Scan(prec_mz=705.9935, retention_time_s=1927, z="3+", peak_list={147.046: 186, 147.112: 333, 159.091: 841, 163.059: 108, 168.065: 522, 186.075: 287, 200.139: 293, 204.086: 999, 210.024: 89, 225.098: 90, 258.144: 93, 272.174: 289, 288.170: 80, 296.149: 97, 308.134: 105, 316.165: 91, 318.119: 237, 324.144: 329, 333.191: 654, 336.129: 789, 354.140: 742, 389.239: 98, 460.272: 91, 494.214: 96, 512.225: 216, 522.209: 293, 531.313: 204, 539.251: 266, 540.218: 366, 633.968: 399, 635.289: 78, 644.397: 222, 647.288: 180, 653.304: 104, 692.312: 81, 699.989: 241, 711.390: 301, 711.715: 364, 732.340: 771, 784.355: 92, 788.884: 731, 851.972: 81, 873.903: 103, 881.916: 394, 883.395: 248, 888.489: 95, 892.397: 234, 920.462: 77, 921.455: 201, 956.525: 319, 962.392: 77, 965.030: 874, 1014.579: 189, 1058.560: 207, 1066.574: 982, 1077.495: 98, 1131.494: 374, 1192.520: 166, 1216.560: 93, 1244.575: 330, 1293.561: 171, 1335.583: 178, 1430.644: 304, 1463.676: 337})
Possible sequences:
* ESHWIGLTDSERENEWK (very high, 99%)
Elemental formula: C92H134N26O32 | Calculated monoisotopic mass: 2114.9657 Da | Share of listed intensity explained: 50% | Bonds covered: 9 of 16 | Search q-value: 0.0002 | Protein match: Collectin-12 (COLEC12, Q5KU26) | Taxon: Homo sapiens
Assigned peaks: [(147.112, "y1"), (159.091, "W immonium"), (225.098, "SH internal"), (296.149, "HW-CO internal"), (316.165, "y2-NH3"), (324.144, "HW internal"), (333.191, "y2"), (336.129, "b3-H2O"), (354.140, "b3"), (512.225, "a4"), (522.209, "b4-H2O"), (539.251, "y8²⁺"), (540.218, "b4"), (633.968, "y15³⁺"), (635.289, "b5-H2O"), (647.288, "y10²⁺"), (653.304, "b5"), (692.312, "b6-H2O"), (699.989, "prec-H2O³⁺"), (732.340, "y12²⁺"), (788.884, "y13²⁺"), (881.916, "y14²⁺"), (883.395, "b15-H2O²⁺"), (892.397, "b15²⁺"), (1077.495, "y8"), (1192.520, "y9"), (1293.561, "y10"), (1463.676, "y12")]

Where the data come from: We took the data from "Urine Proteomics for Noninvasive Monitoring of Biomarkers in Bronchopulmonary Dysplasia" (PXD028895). Organism of origin: Homo sapiens. Sample details: material: urine; time: within 72 hours of birth; extract: MStern Blotting tryptic digest. enzyme=trypsin. Acquisition: HCD on Q Exactive.